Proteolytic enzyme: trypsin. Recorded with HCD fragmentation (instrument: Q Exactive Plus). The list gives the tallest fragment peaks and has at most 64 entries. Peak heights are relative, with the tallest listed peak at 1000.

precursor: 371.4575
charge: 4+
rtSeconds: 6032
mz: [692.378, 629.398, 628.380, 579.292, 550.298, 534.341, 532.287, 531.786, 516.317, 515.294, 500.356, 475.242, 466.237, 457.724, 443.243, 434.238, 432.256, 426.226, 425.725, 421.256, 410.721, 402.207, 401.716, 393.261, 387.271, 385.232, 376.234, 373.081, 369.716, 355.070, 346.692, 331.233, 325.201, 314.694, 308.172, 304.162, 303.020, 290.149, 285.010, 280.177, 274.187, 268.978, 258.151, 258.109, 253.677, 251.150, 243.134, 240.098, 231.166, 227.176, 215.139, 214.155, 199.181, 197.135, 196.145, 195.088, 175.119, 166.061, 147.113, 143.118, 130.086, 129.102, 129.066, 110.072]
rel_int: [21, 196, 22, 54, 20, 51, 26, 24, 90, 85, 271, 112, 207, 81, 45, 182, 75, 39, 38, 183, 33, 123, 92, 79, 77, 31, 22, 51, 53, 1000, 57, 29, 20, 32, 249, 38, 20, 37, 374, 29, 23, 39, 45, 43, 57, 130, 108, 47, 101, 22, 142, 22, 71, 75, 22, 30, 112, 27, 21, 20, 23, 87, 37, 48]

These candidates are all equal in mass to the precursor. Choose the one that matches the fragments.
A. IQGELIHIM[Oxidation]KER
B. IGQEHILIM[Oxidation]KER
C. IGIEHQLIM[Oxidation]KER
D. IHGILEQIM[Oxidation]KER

Option D: IHGILEQIM[Oxidation]KER. Matched fragment ions of the b and y series: 7 for A, 7 for B, 8 for C and 14 for D.

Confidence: high
Fragment ions: 110.07 (immonium H), 175.12 (y1), 251.15 (b2), 258.15 (y4-CH4SO++), 280.18 (a3), 290.15 (y4++), 304.16 (y2), 308.17 (b3), 314.69 (y5-CH4SO++), 346.69 (y5++), 393.26 (a4), 401.72 (y6-H2O++), 402.21 (y6-NH3++), 410.72 (y6++), 421.26 (b4), 432.26 (y3), 443.24 (y7-CH4SO++), 466.24 (y7-H2O++), 475.24 (y7++), 515.29 (y4-CH4SO), 531.79 (y8++), 532.29 (y8++ M+1), 534.34 (b5), 579.29 (y4), 628.38 (y5-CH4SO), 692.38 (y5)